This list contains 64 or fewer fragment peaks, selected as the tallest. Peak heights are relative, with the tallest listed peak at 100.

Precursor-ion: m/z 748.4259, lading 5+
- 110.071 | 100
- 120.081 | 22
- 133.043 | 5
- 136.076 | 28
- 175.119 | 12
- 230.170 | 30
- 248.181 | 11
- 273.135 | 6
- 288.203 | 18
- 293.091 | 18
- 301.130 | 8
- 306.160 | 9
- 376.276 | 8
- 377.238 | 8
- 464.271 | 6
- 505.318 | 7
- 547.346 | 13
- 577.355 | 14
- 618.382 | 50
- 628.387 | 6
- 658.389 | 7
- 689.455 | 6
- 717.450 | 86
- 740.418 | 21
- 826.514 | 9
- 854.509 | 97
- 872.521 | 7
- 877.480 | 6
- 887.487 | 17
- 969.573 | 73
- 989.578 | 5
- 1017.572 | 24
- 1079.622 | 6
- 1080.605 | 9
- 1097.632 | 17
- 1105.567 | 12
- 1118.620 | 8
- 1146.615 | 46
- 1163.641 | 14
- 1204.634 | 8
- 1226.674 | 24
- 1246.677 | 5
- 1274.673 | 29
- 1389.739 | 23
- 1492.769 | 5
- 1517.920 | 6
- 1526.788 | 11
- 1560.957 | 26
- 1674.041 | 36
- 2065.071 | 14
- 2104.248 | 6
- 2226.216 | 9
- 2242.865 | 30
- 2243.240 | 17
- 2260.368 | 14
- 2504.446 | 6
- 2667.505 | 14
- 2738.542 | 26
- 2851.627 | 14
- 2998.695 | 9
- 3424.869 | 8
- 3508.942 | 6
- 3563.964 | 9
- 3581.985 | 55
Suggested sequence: [TMT6plex]-FSLYFLAYEDK[TMT6plex]NDIPK[TMT6plex]EK[TMT6plex]DEK[TMT6plex] [0.99]
Formula: C160[13C]20H278N31[15N]5O48; Theoretical neutral mass: 3737.0942 Da; Backbone bonds with an ion: 13 of 20; Measured neutral mass: 3737.093 Da; Residues the ladder does not order: E9-D10, K11-D13, P15-D19
What each peak is:
m/z 120.08: immonium F
m/z 136.08: immonium Y
m/z 230.17: whole tag
m/z 376.28: y1
m/z 377.24: b1
m/z 464.27: b2
m/z 505.32: y2
m/z 577.36: b3
m/z 740.42: b4
m/z 887.49: b5
m/z 1560.96: y7
m/z 1674.04: y8
m/z 2065.07: b13
m/z 2260.37: y11
m/z 2504.45: y13
m/z 2667.51: y14
m/z 2738.54: y15
m/z 2851.63: y16
m/z 2998.70: y17

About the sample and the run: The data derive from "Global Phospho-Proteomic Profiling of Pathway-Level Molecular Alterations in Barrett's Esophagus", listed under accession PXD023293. Taxonomy: Homo sapiens. Experimental condition: material: esophageal biopsy; multiplexed: Barrett's esophagus, paired adjacent normal and non-Barrett's control biopsies. Digestion protease: trypsin. Run on Q Exactive HF-X. These are deconvoluted peaks, so an ion of higher charge, the precursor included, can appear at its 1+ m/z.